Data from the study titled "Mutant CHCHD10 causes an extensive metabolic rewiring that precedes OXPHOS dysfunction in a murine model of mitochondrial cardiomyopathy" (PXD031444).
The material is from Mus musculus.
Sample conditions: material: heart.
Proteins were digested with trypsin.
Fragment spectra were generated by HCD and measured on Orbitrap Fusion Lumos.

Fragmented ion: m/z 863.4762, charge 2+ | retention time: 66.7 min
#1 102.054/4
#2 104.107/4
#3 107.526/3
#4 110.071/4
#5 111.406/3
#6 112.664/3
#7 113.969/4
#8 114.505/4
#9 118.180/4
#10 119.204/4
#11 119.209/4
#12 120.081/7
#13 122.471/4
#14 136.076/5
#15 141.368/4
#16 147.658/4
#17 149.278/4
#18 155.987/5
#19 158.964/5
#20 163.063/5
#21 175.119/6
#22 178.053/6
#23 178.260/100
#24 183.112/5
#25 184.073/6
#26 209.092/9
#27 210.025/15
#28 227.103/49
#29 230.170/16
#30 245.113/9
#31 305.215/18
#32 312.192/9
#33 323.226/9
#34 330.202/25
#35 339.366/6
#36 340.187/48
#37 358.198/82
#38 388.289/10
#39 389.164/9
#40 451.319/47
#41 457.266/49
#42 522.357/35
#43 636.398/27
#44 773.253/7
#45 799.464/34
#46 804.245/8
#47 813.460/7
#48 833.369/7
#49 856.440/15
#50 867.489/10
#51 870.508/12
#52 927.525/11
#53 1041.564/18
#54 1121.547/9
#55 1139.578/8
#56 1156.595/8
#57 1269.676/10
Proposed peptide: [+42.0106]-TTLVLDNGAYNAK[+304.2071], almost certain
Calculated mass: 1724.9270 Da; Cleavages seen: 11 of 12; Protein match: Actin-related protein 6 (Actr6, Q9D864); Position in protein: 2-14; Organism: Mus musculus; Measured neutral mass: 1724.938 Da
Peak identities: 358.198 = b3; 227.103 = b2-18; 457.266 = b4; 340.187 = b3-18; 451.319 = y1; 522.357 = y2; 799.464 = y4; 636.398 = y3; 330.202 = a3; 1041.564 = y7; 305.215 = cleaved tag; 856.440 = b8; 870.508 = y5; 927.525 = y6; 1269.676 = y9; 245.113 = b2; 1156.595 = y8; 136.076 = Y immonium